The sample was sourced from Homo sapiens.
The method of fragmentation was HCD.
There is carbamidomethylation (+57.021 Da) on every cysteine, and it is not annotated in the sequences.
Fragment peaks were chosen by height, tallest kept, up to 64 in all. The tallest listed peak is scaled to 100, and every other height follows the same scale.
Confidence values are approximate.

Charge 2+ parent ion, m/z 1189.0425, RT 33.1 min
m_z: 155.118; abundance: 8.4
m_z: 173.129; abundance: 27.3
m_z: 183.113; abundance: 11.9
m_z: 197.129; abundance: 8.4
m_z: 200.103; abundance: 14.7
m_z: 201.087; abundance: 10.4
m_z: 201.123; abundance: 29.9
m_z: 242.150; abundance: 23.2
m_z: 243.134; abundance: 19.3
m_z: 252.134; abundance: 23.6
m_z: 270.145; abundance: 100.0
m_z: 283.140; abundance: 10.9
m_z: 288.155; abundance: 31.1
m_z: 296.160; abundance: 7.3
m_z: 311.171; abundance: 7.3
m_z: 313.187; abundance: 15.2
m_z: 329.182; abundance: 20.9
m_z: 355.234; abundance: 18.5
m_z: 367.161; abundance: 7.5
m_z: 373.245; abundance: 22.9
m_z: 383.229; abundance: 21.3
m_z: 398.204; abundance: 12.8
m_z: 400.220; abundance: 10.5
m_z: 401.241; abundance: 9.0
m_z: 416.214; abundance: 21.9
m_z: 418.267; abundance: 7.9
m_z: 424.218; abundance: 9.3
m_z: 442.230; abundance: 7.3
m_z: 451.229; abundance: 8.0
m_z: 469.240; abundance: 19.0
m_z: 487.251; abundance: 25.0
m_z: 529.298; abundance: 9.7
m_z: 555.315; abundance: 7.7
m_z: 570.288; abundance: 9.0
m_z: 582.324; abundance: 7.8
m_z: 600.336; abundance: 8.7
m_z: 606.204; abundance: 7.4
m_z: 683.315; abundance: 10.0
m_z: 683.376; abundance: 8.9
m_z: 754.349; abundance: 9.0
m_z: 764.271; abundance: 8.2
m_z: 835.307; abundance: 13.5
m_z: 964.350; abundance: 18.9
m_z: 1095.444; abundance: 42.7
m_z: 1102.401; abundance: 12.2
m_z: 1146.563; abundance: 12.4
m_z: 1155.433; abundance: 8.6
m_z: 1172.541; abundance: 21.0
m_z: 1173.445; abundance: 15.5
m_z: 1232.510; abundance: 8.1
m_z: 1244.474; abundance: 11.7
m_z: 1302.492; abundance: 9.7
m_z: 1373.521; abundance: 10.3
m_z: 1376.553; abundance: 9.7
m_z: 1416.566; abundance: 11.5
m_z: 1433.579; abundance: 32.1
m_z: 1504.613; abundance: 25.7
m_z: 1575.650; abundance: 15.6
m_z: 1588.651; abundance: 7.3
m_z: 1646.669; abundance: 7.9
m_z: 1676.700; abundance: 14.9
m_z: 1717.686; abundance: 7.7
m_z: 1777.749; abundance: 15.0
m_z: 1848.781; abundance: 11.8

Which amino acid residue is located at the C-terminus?
L/I (leucine or isoleucine).

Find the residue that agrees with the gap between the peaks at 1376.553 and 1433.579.
It works out to 57.026, which fits glycine (G) (residue mass 57.021).

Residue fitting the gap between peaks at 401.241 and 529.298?
gap=128.057; residue=glutamine (Q); residue mass=128.059

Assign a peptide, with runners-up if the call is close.
ISSIQATTAAGSGHPTSCCSAAEI, almost certain, 99%

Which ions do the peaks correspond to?
173.13 a2
183.11 b2-H2O
200.10 int. QA
201.09 int. AE
201.12 b2
242.15 int. IQ
243.13 y2-H2O
270.15 b3-H2O
288.16 b3
311.17 int. SIQ-H2O
313.19 int. IQA
329.18 int. SIQ
373.25 a4
383.23 b4-H2O
400.22 int. SIQA
401.24 b4
416.21 int. SSIQ
529.30 b5
582.32 b6-H2O
600.34 b6
606.20 int. PTSCC
683.38 b7-H2O
1095.44 y10
1232.51 y11
1376.55 y13
1433.58 y14
1504.61 y15
1575.65 y16
1676.70 y17
1777.75 y18
1848.78 y19

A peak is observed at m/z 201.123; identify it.
m/z 201.123 is assigned as b2, that is, the first 2 residues (IS), charge 1+.

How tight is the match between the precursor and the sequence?
From the calculated m/z, 1189.0416, an error of +0.8 ppm follows.

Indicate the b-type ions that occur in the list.
b2, b3, b4, b5 and b6.